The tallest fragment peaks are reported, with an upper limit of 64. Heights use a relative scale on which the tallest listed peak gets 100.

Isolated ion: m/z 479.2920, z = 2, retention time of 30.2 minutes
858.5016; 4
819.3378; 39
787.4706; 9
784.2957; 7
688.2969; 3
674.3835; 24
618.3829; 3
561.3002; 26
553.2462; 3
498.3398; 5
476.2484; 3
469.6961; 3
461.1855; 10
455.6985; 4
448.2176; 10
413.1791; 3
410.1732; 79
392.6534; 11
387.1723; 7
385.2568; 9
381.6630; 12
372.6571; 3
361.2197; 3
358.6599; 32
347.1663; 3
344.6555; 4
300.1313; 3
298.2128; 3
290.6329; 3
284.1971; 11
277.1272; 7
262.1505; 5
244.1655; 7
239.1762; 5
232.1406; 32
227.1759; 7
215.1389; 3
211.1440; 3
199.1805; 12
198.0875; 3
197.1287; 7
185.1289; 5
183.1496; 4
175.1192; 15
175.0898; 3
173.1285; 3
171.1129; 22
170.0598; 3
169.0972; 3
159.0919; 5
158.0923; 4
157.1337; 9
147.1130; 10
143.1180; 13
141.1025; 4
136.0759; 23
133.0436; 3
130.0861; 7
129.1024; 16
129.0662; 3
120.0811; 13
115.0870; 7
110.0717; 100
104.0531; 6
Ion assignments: 175.1192 y1 +R, 232.1406 y2 +G, 347.1663 y3 +D, 448.2176 y4 +T, 561.3002 y5 +L, 674.3835 y6 +L, 787.4706 y7 +I, 858.5016 y8 +A, 171.1129 b2 +VA, 284.1971 b3 +I, 158.0923 y1-NH3, 143.1180 a2, 298.2128 int(AIL)
Match: VAILLTDGR
Confidence: 99%
Modifications: none
Formula: C42H76N12O13
Explained intensity: 25%
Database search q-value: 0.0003
Observed mass: 956.569 Da
Residues whose order the peaks leave open: none

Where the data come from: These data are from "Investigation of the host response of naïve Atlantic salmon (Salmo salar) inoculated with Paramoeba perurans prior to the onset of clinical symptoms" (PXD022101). The biological source of the sample is Salmo salar. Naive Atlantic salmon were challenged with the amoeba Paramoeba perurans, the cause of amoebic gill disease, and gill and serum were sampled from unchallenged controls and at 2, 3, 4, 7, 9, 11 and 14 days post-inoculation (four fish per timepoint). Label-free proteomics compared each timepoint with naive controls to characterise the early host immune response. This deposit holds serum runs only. The sample: material: blood serum. Enzymatic digestion was performed using trypsin. Instrument used: Q Exactive. Fragmentation used: HCD.